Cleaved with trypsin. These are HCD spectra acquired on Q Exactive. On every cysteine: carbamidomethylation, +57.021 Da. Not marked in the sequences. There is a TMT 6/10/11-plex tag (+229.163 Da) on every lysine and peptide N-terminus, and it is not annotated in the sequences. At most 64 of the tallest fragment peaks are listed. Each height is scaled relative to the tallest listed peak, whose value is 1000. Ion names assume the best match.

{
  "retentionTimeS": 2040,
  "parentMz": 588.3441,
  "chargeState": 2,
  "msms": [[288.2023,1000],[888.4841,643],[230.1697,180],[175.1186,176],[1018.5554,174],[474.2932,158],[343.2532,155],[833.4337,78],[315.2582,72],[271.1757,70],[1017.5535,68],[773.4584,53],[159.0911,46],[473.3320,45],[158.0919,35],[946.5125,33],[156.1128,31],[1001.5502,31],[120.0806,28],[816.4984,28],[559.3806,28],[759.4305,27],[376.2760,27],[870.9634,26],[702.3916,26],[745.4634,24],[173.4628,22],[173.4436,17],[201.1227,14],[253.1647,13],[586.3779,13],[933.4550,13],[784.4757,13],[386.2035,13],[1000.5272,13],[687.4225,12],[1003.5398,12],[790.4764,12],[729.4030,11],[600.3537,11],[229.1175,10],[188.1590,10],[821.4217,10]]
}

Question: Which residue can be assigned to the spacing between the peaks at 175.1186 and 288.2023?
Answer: Taking the difference yields 113.0837, in agreement with leucine or isoleucine (L/I), residue mass 113.0841.

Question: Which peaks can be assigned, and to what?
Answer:
| m/z | ion |
|---|---|
| 175.12 | y1 +R |
| 288.20 | y2 +L |
| 702.39 | y5 +LWD |
| 833.43 | y6 +M |
| 343.25 | b1 +I |
| 474.29 | b2 +M |
| 773.46 | b4 +LW |
| 888.48 | b5 +D |
| 158.09 | y1-NH3 |
| 271.18 | y2-NH3 |
| 386.20 | y3-NH3 |
| 315.26 | a1 |
| 559.38 | a3 |
| 745.46 | a4 |
| 201.12 | internal DL-CO |
| 229.12 | internal DL |
| 159.09 | Imm-W |
| 230.17 | whole tag |

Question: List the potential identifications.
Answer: IMLWDLR (95%)

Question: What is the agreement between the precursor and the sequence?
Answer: The expected m/z is 588.3440, making the error +0.1 ppm.

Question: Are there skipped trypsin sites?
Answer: No missed cleavages.